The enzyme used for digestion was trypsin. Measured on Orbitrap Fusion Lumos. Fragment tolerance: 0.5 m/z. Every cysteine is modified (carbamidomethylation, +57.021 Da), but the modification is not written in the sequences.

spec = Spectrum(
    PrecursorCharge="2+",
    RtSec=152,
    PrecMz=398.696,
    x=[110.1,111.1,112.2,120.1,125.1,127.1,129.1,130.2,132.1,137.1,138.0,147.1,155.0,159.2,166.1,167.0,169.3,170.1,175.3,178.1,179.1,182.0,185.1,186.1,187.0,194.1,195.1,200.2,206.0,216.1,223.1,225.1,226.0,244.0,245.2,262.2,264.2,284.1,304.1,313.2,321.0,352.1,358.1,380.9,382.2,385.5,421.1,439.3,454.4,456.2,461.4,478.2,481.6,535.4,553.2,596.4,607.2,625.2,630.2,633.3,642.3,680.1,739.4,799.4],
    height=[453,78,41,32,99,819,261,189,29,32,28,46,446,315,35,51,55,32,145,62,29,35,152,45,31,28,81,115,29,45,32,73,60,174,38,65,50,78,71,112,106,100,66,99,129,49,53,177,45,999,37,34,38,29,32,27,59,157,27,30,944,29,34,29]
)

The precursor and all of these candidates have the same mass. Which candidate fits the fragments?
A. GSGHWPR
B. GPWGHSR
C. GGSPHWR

It is B, GPWGHSR.

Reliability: 0.98
Peak assignments: y4 456.2, y5 642.3, a2 127.1, imm(H) 110.1, b2 155.0, imm(W) 159.2, y4-NH3 439.3, y2-H2O 244.0, y5-NH3 625.2, y1 175.3, y3-NH3 382.2, a3 313.2, y2 262.2, y6 739.4, b2-H2O 137.1